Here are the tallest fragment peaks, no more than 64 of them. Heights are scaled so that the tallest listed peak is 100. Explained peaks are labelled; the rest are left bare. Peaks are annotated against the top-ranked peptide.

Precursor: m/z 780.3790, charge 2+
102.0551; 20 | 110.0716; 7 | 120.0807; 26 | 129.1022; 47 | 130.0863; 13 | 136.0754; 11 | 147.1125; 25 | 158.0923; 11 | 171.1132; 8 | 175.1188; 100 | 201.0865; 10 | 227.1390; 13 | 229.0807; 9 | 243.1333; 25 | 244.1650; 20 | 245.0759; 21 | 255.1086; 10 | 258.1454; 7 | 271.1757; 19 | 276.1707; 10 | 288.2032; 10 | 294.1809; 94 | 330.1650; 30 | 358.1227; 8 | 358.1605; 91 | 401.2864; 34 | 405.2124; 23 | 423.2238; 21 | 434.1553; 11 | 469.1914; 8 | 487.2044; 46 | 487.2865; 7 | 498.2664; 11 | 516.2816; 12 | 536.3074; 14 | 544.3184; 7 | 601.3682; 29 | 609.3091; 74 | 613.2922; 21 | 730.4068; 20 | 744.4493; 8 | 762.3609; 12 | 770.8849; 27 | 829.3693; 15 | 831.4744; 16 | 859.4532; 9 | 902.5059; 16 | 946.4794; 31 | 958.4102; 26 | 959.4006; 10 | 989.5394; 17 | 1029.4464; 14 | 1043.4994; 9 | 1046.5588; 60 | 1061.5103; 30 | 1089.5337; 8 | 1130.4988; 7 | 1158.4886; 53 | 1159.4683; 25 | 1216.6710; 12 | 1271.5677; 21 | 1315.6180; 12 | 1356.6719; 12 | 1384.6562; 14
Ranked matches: unassigned
Observed mass: 1558.743 Da

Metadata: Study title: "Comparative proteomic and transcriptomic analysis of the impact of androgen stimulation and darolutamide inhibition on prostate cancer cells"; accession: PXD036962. Derived from Homo sapiens. Experimental condition: strain: VCaP; material: prostate cancer cell line. Enzyme used for proteolysis: trypsin. Spectra were acquired by HCD fragmentation; the instrument was Q Exactive Plus.